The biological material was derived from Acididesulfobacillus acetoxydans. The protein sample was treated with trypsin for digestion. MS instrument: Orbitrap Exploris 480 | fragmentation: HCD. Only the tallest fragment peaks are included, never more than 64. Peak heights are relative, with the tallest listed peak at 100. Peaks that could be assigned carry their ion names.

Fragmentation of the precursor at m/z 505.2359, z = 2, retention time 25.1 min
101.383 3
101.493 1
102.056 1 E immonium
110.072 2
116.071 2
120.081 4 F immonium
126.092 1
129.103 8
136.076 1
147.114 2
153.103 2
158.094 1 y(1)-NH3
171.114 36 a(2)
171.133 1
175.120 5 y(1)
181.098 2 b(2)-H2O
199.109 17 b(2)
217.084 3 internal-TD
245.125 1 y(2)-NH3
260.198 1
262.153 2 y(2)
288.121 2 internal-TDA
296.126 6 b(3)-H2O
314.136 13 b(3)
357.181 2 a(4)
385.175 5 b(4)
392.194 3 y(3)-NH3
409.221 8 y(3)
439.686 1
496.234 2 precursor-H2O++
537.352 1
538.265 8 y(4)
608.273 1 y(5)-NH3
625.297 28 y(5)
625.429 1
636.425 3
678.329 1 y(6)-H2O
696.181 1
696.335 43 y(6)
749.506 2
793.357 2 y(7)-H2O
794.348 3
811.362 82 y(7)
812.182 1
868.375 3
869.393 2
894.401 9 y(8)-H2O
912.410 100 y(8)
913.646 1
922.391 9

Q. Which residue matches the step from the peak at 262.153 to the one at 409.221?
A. Spacing 147.068 -> phenylalanine (F), residue mass 147.068.

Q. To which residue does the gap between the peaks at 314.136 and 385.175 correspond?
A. The distance between the peaks is 71.039, which fits the residue mass of alanine (A), 71.037.

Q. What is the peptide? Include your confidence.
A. PTDASEFSR
Certainty: firm, 99%

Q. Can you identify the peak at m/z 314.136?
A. m/z 314.136 corresponds to b(3), i.e. the first 3 residues (PTD), charge 1+.

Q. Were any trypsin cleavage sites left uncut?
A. No.

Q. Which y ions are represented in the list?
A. y1, y2, y3, y4, y5, y6, y7 and y8.